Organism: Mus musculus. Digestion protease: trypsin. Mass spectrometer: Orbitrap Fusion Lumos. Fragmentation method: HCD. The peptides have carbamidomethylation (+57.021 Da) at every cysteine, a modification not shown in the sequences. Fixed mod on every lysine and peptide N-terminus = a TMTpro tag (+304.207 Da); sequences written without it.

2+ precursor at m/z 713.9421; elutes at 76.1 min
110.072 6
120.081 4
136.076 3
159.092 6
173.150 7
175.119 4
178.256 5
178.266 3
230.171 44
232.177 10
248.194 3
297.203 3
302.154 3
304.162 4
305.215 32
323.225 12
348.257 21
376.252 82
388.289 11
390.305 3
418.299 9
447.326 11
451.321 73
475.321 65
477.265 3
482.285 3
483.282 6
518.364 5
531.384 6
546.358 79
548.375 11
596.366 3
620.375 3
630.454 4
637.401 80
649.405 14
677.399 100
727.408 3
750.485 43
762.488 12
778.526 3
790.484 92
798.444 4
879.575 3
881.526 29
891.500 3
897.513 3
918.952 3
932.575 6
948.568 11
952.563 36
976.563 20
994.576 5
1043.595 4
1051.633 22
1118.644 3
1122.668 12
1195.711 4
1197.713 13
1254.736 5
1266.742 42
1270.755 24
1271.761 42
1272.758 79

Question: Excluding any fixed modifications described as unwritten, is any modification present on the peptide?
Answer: No, there is none to report.

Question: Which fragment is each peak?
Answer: 451.321: y1, 637.401: y2, 750.485: y3, 881.526: y4, 952.563: y5, 1051.633: y6, 376.252: b1, 475.321: b2, 546.358: b3, 677.399: b4, 790.484: b5, 976.563: b6, 620.375: y2-NH3, 348.257: a1, 447.326: a2, 518.364: a3, 649.405: a4, 762.488: a5, 948.568: a6, 302.154: int VAM, 159.092: W immonium, 305.215: cleaved tag

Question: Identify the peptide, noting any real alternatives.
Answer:
1) AVAMLWK (99%)

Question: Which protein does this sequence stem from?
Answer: Succinate dehydrogenase [ubiquinone] cytochrome b small subunit, mitochondrial (Sdhd, Q9CXV1), residues 152 to 158.

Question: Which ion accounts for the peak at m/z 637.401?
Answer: The ion y2 gives the peak at m/z 637.401; it corresponds to the last 2 residues (WK), charge 1+.

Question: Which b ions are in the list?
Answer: b1, b2, b3, b4, b5 and b6.

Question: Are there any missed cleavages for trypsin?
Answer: No.